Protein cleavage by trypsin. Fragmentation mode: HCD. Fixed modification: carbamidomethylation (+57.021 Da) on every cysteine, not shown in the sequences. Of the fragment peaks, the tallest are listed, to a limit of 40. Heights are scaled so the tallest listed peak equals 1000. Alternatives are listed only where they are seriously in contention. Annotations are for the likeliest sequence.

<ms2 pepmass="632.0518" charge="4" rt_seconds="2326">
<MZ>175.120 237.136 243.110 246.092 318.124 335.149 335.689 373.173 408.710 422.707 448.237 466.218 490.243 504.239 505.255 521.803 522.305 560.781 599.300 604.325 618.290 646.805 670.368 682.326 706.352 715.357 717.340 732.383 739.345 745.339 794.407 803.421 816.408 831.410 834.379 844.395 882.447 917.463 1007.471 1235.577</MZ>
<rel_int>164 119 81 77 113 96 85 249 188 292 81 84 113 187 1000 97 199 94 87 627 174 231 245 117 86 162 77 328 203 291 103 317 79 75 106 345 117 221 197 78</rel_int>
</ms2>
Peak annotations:
y1	175.120
b2	237.136
internal GGQ	243.110
internal NM	246.092
y2-NH3	318.124
y2	335.149
b7++	373.173
b8++	422.707
y3	448.237
b9++	504.239
y4	505.255
b10++	560.781
y5	604.325
b11++	618.290
b12++	646.805
b13++	682.326
y6-NH3	715.357
a7	717.340
y6	732.383
b14++	739.345
b7	745.339
y7	803.421
y8	917.463
b9	1007.471
b11	1235.577
Top hit: VHEHGGQVYLDGANMNAQVGLCR
Est. probability: 99%
Modifications: only the fixed ones
Elemental formula: C105H165N35O34S2
Precursor neutral mass: 2524.178 Da